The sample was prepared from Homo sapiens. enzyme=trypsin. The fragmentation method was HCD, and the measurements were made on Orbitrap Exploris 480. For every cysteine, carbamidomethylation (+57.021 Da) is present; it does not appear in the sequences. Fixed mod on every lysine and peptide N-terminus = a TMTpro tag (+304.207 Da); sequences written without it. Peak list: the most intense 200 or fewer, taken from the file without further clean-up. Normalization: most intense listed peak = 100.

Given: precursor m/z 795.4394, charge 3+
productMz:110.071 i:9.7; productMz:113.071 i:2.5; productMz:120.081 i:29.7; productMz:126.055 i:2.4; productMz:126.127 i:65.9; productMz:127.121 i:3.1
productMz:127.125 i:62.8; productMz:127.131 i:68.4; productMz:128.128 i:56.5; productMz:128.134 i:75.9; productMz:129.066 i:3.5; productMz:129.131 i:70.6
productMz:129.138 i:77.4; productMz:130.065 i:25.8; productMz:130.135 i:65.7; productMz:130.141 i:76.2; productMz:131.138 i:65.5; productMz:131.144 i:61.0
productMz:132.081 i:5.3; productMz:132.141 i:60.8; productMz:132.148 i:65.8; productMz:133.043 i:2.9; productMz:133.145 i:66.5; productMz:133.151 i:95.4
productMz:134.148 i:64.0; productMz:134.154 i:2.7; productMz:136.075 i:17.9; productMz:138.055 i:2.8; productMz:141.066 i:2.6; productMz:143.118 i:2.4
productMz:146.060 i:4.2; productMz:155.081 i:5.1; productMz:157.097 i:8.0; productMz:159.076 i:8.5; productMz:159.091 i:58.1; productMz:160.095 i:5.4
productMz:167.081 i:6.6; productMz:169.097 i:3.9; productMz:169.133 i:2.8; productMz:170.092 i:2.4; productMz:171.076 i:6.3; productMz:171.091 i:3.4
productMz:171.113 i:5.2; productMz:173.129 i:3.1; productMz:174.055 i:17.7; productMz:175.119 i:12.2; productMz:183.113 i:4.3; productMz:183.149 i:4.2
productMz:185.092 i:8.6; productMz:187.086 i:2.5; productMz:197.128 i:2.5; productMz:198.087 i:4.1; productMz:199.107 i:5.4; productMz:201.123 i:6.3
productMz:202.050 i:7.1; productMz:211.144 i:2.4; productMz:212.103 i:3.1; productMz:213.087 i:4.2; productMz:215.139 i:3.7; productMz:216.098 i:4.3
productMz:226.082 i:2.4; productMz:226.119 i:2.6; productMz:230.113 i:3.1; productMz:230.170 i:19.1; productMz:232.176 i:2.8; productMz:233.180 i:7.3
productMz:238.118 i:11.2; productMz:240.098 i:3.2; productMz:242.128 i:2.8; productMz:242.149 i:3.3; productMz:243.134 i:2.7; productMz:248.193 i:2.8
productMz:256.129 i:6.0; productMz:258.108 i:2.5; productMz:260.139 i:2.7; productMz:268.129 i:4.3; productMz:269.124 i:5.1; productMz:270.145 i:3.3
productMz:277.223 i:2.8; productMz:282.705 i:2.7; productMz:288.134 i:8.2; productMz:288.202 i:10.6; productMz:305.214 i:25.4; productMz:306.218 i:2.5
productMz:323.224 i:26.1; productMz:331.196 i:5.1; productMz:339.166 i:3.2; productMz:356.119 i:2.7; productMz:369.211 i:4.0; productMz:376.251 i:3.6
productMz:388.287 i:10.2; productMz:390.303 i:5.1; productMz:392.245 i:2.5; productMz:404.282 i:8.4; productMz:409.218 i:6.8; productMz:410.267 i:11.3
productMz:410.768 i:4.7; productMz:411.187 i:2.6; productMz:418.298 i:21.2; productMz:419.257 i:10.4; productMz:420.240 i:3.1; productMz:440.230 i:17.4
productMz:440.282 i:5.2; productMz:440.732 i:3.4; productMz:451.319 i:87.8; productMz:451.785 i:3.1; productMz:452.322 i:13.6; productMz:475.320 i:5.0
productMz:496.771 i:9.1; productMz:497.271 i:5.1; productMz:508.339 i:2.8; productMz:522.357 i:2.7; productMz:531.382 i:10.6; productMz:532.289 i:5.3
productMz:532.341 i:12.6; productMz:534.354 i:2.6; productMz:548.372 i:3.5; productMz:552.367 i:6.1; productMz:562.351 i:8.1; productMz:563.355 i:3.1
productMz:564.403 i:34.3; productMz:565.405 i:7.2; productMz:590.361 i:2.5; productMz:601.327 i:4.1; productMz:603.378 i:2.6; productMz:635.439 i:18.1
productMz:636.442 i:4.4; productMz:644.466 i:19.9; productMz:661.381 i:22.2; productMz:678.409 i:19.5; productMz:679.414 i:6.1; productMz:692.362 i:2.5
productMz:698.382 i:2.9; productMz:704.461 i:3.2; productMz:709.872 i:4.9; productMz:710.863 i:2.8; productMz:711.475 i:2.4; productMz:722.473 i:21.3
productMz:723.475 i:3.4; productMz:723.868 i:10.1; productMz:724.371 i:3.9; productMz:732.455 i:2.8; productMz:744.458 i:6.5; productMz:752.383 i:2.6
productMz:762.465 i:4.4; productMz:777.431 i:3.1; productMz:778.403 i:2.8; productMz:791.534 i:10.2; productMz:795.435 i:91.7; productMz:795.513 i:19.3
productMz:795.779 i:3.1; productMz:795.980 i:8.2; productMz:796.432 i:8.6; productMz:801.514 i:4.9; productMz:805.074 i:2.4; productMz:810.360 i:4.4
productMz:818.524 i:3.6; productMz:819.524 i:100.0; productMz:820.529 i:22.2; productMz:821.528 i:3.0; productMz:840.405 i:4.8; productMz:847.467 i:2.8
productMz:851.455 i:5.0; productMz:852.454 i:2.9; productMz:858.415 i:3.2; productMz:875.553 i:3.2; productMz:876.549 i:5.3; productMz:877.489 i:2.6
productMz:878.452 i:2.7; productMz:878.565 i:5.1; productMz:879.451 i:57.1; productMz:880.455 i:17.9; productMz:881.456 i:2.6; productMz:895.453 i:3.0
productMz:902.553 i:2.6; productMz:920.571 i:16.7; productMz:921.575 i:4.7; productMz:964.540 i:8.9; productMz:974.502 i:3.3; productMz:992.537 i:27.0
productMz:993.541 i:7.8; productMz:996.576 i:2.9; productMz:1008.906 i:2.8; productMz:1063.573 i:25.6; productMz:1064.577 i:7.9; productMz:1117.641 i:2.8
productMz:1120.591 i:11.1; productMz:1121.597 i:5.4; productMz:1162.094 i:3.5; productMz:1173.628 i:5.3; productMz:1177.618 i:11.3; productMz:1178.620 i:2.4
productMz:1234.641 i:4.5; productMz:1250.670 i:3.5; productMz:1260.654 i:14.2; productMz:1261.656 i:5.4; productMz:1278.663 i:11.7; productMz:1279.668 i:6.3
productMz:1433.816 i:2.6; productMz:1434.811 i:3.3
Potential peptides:
- NLEW[Dioxidation]IAGGTWTPSALK - very likely, 90%
Modified residues: dioxidation on W4
Elemental formula: C97[13C]14H172N22[15N]4O31
Error: -2.9 ppm
From protein: Collagen alpha-2(VI) chain (COL6A2, P12110)
Location: 693-708
Neutral mass: 2383.296 Da
Order not shown by the fragments: none
Fragment assignments: y1 = 451.319 | y2 = 564.403 | y2²⁺ = 282.705 | y3 = 635.439 | y4 = 722.473 | y5 = 819.524 | y5²⁺ = 410.267 | y6 = 920.571 | b1 = 419.257 | b2 = 532.341 | b3 = 661.381 | b4 = 879.451 | b5 = 992.537 | b6 = 1063.573 | b7 = 1120.591 | b8 = 1177.618 | b9 = 1278.663 | y4-H2O = 704.461 | y5-H2O = 801.514 | y6-H2O = 902.553 | y6-H2O²⁺ = 451.785 | b9-H2O = 1260.654 | a4 = 851.455 | a5 = 964.540 | a9 = 1250.670 | p³⁺ = 795.435 | internal AG = 129.066 | internal GT-H2O = 141.066 | internal PS-CO = 157.097 | internal GT = 159.076 | internal PS-H2O = 167.081 | internal TP-CO = 171.113 | internal PS = 185.092 | internal GGT-H2O = 198.087 | internal TP = 199.107 | internal LE-CO = 215.139 | internal GGT = 216.098 | internal PSA-H2O = 238.118 | internal IAG = 242.149 | internal LE = 243.134 | internal PSA = 256.129 | internal TW-CO = 260.139 | internal TW = 288.134 | internal PSAL = 369.211 | immonium W = 159.091 | intact tag = 305.214 | tag reporter = 126.127 | tag reporter = 127.121 | tag reporter = 127.125 | tag reporter = 127.131 | tag reporter = 128.128 | tag reporter = 128.134 | tag reporter = 129.131 | tag reporter = 129.138 | tag reporter = 130.135 | tag reporter = 130.141 | tag reporter = 131.138 | tag reporter = 131.144 | tag reporter = 132.141 | tag reporter = 132.148 | tag reporter = 133.145 | tag reporter = 133.151 | tag reporter = 134.148 | tag reporter = 134.154 | immonium W+i = 160.095 | intact tag+i = 306.218 | y5²⁺+i = 410.768 | y1+i = 452.322 | y2+i = 565.405 | y3+i = 636.442 | y4+i = 723.475 | y5+i = 820.529 | y5+2i = 821.528 | a4+i = 852.454 | b4+i = 880.455 | b4+2i = 881.456 | y6+i = 921.575 | b5+i = 993.541 | b6+i = 1064.577 | b7+i = 1121.597 | b8+i = 1178.620 | b9-H2O+i = 1261.656 | b9+i = 1279.668